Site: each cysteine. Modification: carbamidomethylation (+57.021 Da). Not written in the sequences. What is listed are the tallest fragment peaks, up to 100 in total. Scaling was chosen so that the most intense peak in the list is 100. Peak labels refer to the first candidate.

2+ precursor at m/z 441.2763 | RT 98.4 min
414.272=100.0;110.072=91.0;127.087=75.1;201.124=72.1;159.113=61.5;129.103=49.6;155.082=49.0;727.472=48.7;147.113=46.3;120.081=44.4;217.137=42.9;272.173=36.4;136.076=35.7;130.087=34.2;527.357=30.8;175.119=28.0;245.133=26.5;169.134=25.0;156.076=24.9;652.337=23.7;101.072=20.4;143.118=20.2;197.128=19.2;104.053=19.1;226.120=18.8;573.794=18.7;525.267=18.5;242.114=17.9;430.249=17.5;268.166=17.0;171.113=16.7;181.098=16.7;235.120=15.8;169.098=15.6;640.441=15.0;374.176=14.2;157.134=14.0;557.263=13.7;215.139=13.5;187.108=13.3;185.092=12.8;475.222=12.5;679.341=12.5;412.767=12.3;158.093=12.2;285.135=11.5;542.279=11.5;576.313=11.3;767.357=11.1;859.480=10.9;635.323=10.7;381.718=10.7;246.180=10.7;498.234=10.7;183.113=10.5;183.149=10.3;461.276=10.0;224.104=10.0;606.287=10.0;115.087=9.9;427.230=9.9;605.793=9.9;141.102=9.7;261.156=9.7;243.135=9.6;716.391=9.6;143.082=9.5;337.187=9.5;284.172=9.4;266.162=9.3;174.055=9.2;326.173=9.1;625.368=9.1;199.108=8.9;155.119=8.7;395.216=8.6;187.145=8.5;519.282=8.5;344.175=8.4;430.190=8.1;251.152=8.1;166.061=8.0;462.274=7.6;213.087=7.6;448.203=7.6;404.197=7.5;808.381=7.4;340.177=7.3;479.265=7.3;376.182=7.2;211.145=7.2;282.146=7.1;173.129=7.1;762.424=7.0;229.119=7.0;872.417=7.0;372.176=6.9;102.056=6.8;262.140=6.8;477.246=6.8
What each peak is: 127.087 is a2, 129.103 is y1-H2O, 130.087 is y1-NH3, 147.113 is y1, 155.082 is b2, 224.104 is b3-H2O, 242.114 is b3, 246.180 is y2, 268.166 is int(PAV), 337.187 is b4-H2O, 412.767 is y8 2+, 414.272 is y4, 527.357 is y5, 640.441 is y6, 727.472 is y7
Peptide matches:
#1 GPSLIPAVK | 99%
Chemical formula: C41H72N10O11 | Monoisotopic mass: 880.5382 Da | Precursor mass error: -0.2 ppm | Matched intensity: 29% | Species: Gallus gallus | Precursor neutral mass: 880.538 Da | Order not fixed by the main ion series: P6-A7

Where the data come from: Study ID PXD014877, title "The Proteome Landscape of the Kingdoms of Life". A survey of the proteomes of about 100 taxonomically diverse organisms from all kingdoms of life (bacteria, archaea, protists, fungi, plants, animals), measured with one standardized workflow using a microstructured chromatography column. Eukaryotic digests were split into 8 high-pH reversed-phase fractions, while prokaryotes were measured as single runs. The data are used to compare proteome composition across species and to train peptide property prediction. Sample conditions: organism: Gallus gallus; fraction: high-pH fraction 7. The protease here was trypsin. These are HCD spectra acquired on Q Exactive.